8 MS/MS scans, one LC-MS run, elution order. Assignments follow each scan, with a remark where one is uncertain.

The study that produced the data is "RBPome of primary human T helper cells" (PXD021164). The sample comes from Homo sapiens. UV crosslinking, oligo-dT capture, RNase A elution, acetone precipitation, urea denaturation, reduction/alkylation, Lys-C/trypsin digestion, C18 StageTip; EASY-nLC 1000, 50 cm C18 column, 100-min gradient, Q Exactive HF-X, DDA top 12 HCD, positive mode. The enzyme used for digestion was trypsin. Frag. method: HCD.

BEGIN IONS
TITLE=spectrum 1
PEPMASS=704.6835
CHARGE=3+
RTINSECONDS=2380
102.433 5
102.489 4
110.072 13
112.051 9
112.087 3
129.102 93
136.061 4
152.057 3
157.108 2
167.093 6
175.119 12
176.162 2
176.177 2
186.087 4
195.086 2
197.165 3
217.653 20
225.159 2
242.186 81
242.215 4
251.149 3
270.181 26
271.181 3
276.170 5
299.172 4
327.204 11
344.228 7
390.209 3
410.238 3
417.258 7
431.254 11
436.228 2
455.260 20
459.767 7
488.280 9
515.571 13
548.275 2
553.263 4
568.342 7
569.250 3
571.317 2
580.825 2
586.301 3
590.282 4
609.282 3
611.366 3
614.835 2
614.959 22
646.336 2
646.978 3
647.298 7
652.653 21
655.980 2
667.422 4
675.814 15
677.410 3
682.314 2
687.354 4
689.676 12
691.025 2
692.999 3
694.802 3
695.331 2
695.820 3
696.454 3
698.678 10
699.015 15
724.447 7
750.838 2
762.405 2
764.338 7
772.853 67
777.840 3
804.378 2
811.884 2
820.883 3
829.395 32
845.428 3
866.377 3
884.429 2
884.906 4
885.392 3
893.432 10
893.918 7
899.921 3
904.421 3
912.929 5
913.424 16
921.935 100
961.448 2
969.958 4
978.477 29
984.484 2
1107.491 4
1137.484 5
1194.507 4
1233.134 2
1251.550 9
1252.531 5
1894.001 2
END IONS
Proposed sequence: not identified

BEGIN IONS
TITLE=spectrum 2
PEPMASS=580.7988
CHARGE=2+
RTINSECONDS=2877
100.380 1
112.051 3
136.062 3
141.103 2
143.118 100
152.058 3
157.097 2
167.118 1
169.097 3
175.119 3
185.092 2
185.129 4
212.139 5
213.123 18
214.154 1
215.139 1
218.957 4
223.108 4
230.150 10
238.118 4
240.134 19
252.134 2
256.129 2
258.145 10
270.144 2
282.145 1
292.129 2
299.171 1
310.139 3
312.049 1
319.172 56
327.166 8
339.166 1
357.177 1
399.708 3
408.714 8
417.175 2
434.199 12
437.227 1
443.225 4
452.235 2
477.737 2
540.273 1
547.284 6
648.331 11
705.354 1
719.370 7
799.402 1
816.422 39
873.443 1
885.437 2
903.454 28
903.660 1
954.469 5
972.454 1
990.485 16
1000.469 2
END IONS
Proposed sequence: unknown

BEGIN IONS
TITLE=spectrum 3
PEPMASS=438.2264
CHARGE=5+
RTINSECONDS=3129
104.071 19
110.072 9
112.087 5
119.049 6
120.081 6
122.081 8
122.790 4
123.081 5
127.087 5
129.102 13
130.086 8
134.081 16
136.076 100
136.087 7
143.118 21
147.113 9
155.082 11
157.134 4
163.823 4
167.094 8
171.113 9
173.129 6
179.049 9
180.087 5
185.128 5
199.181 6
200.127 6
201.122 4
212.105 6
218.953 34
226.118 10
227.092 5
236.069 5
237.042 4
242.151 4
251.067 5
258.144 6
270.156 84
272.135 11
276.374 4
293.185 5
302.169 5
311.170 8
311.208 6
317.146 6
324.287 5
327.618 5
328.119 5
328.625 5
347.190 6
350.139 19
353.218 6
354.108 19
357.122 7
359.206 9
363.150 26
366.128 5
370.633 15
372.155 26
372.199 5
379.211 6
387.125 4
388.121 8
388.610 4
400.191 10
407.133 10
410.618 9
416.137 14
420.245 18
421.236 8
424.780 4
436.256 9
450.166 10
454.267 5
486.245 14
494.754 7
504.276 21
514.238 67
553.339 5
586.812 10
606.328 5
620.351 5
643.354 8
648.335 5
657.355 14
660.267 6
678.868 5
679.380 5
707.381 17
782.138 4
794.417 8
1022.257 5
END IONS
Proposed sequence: RDQNYPGAIAIH[+57.0215]HPNVAEK
Confidence in the match: likely, 70%
Annotation:
Imm-Y 136.076
b4 514.238
y14+++ 504.276
y13++ 707.381
y6 657.355
y8-NH3++ 486.245
y1-H2O 129.102
b2 272.135
y10++ 586.812
PGA internal 226.118
b3 400.191
Imm-H 110.072
y1 147.113
PNV internal 311.170
y1-NH3 130.086
y11++ 643.354
y7 794.417
y8++ 494.754
AIH[+57.0215] internal 379.211
y2-H2O 258.144
y3 347.190
b5-NH3 660.267
a3 372.199
y12++ 678.868
Imm-R-NH3 112.087
GAI internal 242.151

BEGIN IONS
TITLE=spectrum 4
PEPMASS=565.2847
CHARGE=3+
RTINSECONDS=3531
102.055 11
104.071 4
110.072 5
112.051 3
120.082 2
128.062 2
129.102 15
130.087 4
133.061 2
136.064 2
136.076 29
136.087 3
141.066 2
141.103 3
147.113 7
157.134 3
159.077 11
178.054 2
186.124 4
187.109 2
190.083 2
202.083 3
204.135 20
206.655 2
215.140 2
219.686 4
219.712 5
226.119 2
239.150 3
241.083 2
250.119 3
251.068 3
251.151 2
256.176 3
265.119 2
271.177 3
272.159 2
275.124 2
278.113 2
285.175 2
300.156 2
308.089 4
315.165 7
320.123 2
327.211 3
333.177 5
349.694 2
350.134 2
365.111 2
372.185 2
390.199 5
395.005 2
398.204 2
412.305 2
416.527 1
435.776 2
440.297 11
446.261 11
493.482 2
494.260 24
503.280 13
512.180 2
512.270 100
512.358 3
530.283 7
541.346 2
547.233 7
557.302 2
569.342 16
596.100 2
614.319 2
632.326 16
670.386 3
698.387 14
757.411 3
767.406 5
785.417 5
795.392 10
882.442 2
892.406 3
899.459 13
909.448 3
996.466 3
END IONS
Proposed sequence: VRALEESNYE[+57.0215]LEGK
Confidence in the match: toss-up, 60%
Lower-ranked matches: VRALEESNYELE[+57.0215]GK - long shot, 15%
Localization is not certain.
Annotation under the best match:
Imm-Y 136.076
y2 204.135
y5 632.326
b5 569.342
y1-H2O 129.102
b6 698.387
b8 899.459
b4 440.297
y4 446.261
Imm-E 102.055
y6 795.392
y1 147.113
y3-H2O 315.165
y3 333.177
b7 785.417
b7-H2O 767.406
y2-H2O 186.124
y1-NH3 130.087
a6 670.386
b2 256.176
b2-NH3 239.150
b3 327.211
y8 996.466
y7-NH3 892.406
b6++ 349.694
a5 541.346
LEG internal 300.156
y5-H2O 614.319
b8-NH3 882.442
a4 412.305
y2-NH3 187.109
b5++ 285.175

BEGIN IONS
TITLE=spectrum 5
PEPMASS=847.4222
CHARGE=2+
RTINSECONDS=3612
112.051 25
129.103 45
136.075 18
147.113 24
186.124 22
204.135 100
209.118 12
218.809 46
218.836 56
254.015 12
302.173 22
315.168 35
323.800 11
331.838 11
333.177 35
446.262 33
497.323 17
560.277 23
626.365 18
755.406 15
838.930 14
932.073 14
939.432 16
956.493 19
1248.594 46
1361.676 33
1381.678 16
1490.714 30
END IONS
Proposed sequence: [+57.0215]-VRALEESNYELEGK
Confidence in the match: toss-up, 55%
Annotation:
y2 204.135
b10 1248.594
a1 129.103
y3 333.177
y3-H2O 315.168
y4 446.262
b11 1361.676
b12 1490.714
y1 147.113
b9++ 560.277
y2-H2O 186.124
b8 956.493
Imm-Y 136.075
b5 626.365
b4 497.323
b6 755.406

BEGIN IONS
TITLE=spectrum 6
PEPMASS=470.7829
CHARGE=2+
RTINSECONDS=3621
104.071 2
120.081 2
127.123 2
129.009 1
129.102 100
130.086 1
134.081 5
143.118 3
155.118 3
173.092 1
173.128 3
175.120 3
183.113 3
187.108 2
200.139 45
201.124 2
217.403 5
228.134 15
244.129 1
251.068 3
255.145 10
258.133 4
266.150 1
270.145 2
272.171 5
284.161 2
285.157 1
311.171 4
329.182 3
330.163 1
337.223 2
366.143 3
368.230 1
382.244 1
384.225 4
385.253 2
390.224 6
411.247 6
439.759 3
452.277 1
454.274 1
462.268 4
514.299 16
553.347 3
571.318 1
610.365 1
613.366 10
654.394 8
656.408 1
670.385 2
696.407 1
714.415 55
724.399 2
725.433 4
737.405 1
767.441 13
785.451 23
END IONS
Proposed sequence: no confident match

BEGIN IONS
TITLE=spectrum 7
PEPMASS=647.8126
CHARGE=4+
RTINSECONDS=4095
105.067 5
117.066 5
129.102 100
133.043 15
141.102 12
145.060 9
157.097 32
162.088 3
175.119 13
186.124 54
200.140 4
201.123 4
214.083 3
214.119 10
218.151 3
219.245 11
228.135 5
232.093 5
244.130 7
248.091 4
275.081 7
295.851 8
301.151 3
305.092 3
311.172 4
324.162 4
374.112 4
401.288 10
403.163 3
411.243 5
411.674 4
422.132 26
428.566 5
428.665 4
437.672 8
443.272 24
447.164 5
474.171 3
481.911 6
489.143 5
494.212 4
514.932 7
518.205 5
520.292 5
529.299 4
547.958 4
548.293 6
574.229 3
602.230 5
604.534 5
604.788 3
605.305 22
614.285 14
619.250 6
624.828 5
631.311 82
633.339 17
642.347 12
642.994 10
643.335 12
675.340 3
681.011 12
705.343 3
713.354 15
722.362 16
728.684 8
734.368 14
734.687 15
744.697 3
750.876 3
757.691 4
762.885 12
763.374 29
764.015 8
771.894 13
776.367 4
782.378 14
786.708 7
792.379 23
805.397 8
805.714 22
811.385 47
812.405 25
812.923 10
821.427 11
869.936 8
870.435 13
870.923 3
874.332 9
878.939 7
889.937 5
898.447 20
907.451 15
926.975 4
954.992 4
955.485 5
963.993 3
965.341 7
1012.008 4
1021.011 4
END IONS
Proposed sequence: GVSGSC[+57.0215]NID[+57.0215]VVC[+57.0215]PEGDGRRDIIR
Confidence in the match: very likely, 85%
Organism: Achromobacter lyticus; Order not shown by the fragments: G1-V2, P13-E14, G15-D16, G17-D20
Annotation:
a2 129.102
y21+++ 811.385
b2 157.097
y19+++ 763.374
y7++ 443.272
y15+++ 605.305
y15-H2O++ 898.447
y11-H2O++ 633.339
y12++ 722.362
Imm-C(cam) 133.043
y12-H2O++ 713.354
y15++ 907.451
y20+++ 782.378
y18+++ 734.368
y13++ 771.894
y1 175.119
y13-H2O++ 762.885
y11++ 642.347
y17+++ 681.011
y14++ 821.427
y14-NH3++ 812.923
y3 401.288
y16+++ 642.994
SG internal 145.060
y7+++ 295.851
C[+57.0215]N internal 275.081
y13+++ 514.932
b3 244.130
y14+++ M+1 548.293
y12+++ 481.911
y16-NH3++ 955.485
y9-H2O++ 520.292
SGS internal 232.093
NI internal 228.135
SG-CO internal 117.066
y11+++ 428.566
y9++ 529.299
y17++ 1021.011
NI-CO internal 200.140
y17-H2O++ 1012.008
y16-H2O++ 954.992
y14+++ 547.958
y16++ 963.993
b4 301.151
GSC[+57.0215] internal 305.092
SGS-H2O internal 214.083

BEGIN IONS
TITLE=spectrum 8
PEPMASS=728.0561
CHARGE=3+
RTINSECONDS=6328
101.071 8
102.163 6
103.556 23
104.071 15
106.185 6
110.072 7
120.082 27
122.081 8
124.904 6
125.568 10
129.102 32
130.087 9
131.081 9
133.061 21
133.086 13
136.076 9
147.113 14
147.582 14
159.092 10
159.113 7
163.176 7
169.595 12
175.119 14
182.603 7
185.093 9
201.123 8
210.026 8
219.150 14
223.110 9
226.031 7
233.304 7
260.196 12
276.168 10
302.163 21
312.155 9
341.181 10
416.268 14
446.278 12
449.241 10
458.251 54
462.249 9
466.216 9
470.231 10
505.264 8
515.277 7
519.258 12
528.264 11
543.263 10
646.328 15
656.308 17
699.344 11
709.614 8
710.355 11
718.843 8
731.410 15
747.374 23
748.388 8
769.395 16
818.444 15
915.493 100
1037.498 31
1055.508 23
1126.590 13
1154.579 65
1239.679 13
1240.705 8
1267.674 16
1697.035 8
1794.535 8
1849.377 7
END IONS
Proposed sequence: Q[-17.0265]LSSSGRPTASVIPSGVEWIK
Confidence in the match: toss-up, 60%
Annotation:
y8 915.493
b12 1154.579
y8++ 458.251
y1-H2O 129.102
b11-H2O 1037.498
b11 1055.508
PSGVEW internal 656.308
b13 1267.674
y7 818.444
y6 731.410
y1 147.113
a12 1126.590
a13 1239.679
b11-H2O++ 519.258
y3 446.278
y2 260.196
b7 699.344
b11++ 528.264
Imm-W 159.092
y8-H2O++ 449.241
PSGV internal 341.181
PS internal 185.093
b3 312.155
y1-NH3 130.087
LS internal 201.123